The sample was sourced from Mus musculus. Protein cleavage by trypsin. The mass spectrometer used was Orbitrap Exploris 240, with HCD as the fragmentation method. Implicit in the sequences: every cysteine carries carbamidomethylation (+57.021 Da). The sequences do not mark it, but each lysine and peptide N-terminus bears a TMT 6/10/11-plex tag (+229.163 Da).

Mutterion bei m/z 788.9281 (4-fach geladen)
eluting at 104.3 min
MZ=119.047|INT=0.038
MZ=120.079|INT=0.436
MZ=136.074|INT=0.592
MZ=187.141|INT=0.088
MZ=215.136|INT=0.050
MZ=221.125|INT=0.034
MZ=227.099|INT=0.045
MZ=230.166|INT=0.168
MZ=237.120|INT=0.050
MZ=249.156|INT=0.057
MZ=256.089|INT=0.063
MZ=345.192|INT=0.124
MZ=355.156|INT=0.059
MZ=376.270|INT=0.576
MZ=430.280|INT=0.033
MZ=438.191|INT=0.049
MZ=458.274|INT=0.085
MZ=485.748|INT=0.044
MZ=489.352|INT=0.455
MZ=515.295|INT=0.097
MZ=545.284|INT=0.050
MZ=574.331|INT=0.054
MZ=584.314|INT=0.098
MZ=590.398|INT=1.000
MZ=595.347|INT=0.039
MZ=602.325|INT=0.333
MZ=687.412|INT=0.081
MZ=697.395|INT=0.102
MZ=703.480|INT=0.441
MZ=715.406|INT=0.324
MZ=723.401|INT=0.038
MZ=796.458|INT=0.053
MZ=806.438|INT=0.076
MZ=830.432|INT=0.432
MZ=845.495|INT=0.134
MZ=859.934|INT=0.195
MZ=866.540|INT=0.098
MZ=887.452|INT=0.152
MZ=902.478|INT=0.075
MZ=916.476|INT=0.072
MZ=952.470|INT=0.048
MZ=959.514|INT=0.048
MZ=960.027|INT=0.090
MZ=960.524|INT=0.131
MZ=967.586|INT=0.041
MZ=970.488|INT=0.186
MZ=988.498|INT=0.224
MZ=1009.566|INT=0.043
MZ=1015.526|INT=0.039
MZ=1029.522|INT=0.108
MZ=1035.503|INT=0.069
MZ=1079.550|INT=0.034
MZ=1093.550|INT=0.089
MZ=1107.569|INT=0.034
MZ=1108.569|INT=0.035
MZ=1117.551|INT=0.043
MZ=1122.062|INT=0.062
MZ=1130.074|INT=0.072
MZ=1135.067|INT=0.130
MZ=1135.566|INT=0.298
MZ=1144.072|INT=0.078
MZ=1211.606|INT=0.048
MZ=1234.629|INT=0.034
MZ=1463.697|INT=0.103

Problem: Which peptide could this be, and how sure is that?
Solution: DLGSLN[Deamidated]GTFVNDVRIPEQTYITLK [0.99]

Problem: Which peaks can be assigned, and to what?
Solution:
120.079 → immonium F
136.074 → immonium Y
187.141 → internal IT-CO
215.136 → internal IT
227.099 → internal PE
230.166 → tag ion
345.192 → b1
355.156 → internal PEQ
376.270 → y1
430.280 → a2
458.274 → b2
489.352 → y2
515.295 → b3
574.331 → a4
584.314 → b4-H2O
590.398 → y3
602.325 → b4
687.412 → a5
697.395 → b5-H2O
703.480 → y4
715.406 → b5
830.432 → b6
845.495 → y12 2+
859.934 → b14 2+
866.540 → y5
887.452 → b7
916.476 → b15 2+
960.027 → y14 2+
960.524 → y14 2+ M+1
967.586 → y6
970.488 → b8-H2O
988.498 → b8
1009.566 → y15 2+
1029.522 → b17 2+
1093.550 → b18 2+
1107.569 → a9
1108.569 → a9 M+1
1117.551 → b9-H2O
1135.067 → b19-H2O 2+
1135.566 → b9
1144.072 → b19 2+
1234.629 → b10
1463.697 → b12

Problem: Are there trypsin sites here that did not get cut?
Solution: Missed sites: 1, after R14.

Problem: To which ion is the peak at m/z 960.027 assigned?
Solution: The signal at m/z 960.027 corresponds to y14 2+, namely the last 14 residues (NDVRIPEQTYITLK), charge 2+.